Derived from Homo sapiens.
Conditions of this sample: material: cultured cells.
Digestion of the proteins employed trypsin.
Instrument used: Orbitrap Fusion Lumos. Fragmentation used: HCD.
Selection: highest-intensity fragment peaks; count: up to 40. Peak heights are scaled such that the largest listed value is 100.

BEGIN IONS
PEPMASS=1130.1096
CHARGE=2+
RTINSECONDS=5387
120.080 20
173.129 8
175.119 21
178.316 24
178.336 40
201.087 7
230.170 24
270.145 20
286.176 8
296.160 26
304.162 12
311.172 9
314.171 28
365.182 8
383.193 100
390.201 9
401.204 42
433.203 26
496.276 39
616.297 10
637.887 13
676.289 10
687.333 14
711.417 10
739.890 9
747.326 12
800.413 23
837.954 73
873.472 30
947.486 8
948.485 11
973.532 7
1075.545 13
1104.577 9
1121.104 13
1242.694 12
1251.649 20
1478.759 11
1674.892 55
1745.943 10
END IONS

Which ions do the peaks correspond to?
175.12 y1
304.16 y2
433.20 y3
676.29 y6
747.33 y7
1104.58 y8
1251.65 y9
739.89 y11(2+)
1674.89 y13
837.95 y13(2+)
1745.94 y14
873.47 y14(2+)
973.53 y16(2+)
201.09 b2
314.17 b3
401.20 b4
296.16 b3-H2O
383.19 b4-H2O
496.28 b5-H2O
286.18 a3
1121.10 p-H2O(2+)
311.17 int. PVN
120.08 imm(F)
230.17 whole tag

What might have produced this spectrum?
1. [Acetyl]-ASLSLAPVNIFK[TMT6plex]AGADEER | 99%